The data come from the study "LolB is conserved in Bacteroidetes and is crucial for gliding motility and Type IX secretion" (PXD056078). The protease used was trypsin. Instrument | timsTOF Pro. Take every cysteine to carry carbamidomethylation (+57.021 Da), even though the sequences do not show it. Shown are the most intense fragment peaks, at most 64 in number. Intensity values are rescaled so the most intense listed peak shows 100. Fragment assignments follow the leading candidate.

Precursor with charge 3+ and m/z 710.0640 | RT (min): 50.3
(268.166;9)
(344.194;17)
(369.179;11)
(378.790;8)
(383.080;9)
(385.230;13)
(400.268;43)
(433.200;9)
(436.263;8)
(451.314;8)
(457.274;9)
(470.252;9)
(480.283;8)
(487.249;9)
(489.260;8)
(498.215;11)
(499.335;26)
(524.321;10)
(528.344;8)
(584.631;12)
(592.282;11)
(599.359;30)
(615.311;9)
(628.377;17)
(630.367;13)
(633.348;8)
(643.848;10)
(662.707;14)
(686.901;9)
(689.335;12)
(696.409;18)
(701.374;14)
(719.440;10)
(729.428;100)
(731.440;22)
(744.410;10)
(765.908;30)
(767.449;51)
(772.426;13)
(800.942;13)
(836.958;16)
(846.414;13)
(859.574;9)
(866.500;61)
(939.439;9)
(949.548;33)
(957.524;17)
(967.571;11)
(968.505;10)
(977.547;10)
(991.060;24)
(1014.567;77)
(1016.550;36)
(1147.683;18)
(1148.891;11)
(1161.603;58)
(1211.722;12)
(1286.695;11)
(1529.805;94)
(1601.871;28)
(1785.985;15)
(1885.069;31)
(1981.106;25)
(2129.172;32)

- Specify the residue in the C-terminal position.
  R, arginine.

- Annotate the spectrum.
  268.166  PAV internal
344.194  b3+
400.268  y3+
457.274  b4+
499.335  y4+
599.359  b6+
628.377  y5+
696.409  b7+
729.428  y6+
767.449  b8+
800.942  y15++
866.500  b9+
949.548  b10-H2O+
957.524  y8+
967.571  b10+
977.547  b19++
991.060  y19++
1014.567  y9+
1161.603  y10+
1286.695  b13+
1529.805  y14+
1981.106  y19+

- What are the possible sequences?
  FPVLAAPAVTFGDITEVPKR
Est. probability: 99%

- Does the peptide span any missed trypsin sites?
  Yes: after K19 (1 in all).